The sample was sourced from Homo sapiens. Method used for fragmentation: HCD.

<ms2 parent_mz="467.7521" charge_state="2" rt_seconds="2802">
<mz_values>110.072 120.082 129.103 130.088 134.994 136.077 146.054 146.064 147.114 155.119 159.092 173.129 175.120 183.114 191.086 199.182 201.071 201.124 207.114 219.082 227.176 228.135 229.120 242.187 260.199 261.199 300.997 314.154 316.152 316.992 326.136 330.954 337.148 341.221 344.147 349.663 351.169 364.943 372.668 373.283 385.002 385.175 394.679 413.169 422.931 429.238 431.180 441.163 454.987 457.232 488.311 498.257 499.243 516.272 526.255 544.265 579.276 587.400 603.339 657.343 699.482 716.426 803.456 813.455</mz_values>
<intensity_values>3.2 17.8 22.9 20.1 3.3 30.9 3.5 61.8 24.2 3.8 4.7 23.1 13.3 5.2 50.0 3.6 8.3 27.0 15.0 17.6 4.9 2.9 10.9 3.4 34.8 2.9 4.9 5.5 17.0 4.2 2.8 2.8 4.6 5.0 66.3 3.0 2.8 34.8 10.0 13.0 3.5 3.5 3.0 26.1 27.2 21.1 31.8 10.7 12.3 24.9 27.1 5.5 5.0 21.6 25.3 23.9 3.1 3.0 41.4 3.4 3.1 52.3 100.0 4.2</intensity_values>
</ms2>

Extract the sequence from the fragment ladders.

The uncharged mass of the precursor at m/z 467.7521 (2+) is 933.490 Da.

y ions read from the C-terminal end; the starting point is water plus a proton (19.018):
y1 147.114: +128.096 = K
y2 260.199: +113.085 = L/I
y3 373.283: +113.084 = L/I
y4 488.311: +115.028 = D
y5 603.339: +115.028 = D
y6 716.426: +113.087 = L/I
y7 803.456: +87.030 = S
Spacing between the final y ion and MH+: 131.04 = M

The peptide that matches is MSLDDIIK, with a calculated mass of 933.484 Da. The masses do not tell L from I, so that choice is not read from the ladders.

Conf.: firm
Fragment ions: y1-H2O = 129.10 | y1-NH3 = 130.09 | y1 = 147.11 | a2 = 191.09 | b2-H2O = 201.07 | b2 = 219.08 | y2-H2O = 242.19 | y2 = 260.20 | b3-H2O = 314.15 | SLD internal = 316.15 | LDD internal = 344.15 | y3 = 373.28 | SLDD internal = 431.18 | LDDI internal = 457.23 | y4 = 488.31 | y5 = 603.34 | y6 = 716.43 | y7 = 803.46